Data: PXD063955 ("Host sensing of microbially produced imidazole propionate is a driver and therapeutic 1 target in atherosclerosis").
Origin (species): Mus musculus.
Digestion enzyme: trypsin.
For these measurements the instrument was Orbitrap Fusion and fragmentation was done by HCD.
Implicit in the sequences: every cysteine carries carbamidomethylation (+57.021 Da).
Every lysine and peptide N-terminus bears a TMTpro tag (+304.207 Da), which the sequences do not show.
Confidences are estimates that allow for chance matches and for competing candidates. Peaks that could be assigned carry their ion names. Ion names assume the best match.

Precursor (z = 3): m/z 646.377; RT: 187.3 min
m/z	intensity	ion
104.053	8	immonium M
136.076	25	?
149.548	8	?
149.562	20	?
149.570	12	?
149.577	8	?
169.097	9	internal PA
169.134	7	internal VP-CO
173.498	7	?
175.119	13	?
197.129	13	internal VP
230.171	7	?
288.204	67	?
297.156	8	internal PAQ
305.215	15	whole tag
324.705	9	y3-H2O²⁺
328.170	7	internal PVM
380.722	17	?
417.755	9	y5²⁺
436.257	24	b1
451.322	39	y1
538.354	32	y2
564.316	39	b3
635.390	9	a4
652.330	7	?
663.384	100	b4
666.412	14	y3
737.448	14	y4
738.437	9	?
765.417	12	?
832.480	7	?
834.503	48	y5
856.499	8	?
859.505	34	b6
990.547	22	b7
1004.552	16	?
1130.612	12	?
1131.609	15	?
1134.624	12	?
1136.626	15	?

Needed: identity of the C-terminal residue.
K (lysine).

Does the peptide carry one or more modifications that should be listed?
None to report.

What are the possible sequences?
MGAVPVMIPAQSK (confidence 99%)

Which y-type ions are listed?
y1, y2, y3, y4 and y5.

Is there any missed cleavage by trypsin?
None present.

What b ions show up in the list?
b1, b3, b4, b6 and b7.